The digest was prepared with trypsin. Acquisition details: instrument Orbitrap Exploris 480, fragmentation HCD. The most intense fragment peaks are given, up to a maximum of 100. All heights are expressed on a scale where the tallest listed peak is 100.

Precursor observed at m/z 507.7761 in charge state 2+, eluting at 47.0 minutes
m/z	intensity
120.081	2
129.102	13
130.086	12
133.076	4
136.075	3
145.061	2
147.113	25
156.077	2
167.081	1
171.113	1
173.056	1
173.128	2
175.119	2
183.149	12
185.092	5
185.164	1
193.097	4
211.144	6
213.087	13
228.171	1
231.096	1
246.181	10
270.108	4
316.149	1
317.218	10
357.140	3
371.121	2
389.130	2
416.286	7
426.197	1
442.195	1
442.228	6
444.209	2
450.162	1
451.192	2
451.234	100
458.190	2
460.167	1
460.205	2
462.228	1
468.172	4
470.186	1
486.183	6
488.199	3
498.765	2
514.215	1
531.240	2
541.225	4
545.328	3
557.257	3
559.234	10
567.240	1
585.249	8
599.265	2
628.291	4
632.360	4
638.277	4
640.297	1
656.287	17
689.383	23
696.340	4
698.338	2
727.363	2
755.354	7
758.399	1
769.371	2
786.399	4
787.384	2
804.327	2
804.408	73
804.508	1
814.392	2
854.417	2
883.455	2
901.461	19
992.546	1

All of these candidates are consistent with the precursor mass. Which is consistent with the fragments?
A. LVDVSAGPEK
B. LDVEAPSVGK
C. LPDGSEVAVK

The answer is C. Matched b and y ions per candidate: 3 for A, 3 for B and 14 for C.

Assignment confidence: secure, 99%
Marked peaks: 129.102 y1-H2O; 130.086 y1-NH3; 145.061 internal GS; 147.113 y1; 171.113 internal VA; 173.056 internal DG; 183.149 a2; 185.092 internal PD-CO; 211.144 b2; 213.087 internal PD; 228.171 y2-H2O; 246.181 y2; 270.108 internal PDG; 316.149 internal SEV; 317.218 y3; 357.140 internal PDGS; 389.130 internal DGSE; 416.286 y4; 442.228 y9-H2O²⁺; 451.234 y9²⁺; 486.183 internal PDGSE; 545.328 y5; 585.249 internal PDGSEV; 599.265 b6; 632.360 y6; 689.383 y7; 698.338 b7; 769.371 b8; 786.399 y8-H2O; 787.384 y8-NH3; 804.408 y8; 883.455 y9-H2O; 901.461 y9